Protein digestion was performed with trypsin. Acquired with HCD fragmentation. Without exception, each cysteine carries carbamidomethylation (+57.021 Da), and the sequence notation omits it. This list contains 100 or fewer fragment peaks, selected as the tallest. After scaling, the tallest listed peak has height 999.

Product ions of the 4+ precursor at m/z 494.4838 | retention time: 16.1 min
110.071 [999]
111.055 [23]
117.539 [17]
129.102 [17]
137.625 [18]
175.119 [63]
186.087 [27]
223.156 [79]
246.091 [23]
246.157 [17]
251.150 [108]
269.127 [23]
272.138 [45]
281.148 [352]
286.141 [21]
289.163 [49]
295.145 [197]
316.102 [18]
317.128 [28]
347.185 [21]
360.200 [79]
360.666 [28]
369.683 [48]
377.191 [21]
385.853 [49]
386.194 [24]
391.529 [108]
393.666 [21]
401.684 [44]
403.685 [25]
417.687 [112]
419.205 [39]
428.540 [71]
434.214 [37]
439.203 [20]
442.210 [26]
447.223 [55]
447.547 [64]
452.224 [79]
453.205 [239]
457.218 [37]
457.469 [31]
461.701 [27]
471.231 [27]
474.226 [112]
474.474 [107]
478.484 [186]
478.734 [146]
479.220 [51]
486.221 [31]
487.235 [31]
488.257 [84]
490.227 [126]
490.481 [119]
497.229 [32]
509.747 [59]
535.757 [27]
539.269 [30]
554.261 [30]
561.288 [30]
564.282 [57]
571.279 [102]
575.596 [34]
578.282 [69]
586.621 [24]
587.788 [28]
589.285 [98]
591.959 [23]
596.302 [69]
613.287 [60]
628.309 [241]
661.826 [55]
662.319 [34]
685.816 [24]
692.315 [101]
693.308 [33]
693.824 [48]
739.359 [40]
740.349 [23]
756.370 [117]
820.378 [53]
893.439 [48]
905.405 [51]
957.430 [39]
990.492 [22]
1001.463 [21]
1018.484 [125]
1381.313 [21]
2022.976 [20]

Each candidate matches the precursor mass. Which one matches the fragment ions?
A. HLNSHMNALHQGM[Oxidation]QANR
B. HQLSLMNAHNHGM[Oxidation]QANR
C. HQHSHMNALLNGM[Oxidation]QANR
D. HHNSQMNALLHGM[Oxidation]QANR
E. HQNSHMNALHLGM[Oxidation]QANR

HLNSHMNALHQGM[Oxidation]QANR, option A. Matches (b and y ions) = 29 for A, 8 for B, 9 for C, 8 for D and 8 for E.

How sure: secure, 99%
Peak assignments: 110.071 -> immonium H | 175.119 -> y1 | 186.087 -> int NA | 223.156 -> a2 | 246.091 -> int MN | 251.150 -> b2 | 272.138 -> y2-NH3 | 286.141 -> b5-H2O++ | 289.163 -> y2 | 295.145 -> b5++ | 317.128 -> int MNA | 347.185 -> b3-H2O | 360.200 -> y3 | 360.666 -> b6++ | 385.853 -> b10+++ | 417.687 -> b7++ | 419.205 -> y11+++ | 428.540 -> b11+++ | 434.214 -> b4-H2O | 447.223 -> y8-CH4SO++ | 447.547 -> b12+++ | 452.224 -> b4 | 453.205 -> b8++ | 471.231 -> y4-NH3 | 478.484 -> p-CH4SO++++ | 478.734 -> p-CH4SO++++ M+1 | 479.220 -> y8++ | 488.257 -> y4 | 490.227 -> p-NH3++++ | 490.481 -> p-NH3++++ M+1 | 509.747 -> b9++ | 535.757 -> y9++ | 561.288 -> a5 | 571.279 -> y10++ | 575.596 -> y15+++ | 578.282 -> b10++ | 589.285 -> b5 | 596.302 -> y11-CH4SO++ | 613.287 -> y16+++ | 628.309 -> y11++ | 661.826 -> y12-CH4SO++ | 692.315 -> y6 | 693.824 -> y12++ | 756.370 -> y7-CH4SO | 820.378 -> y7 | 893.439 -> y8-CH4SO | 905.405 -> b8 | 957.430 -> y8 | 990.492 -> a9 | 1001.463 -> b9-NH3 | 1018.484 -> b9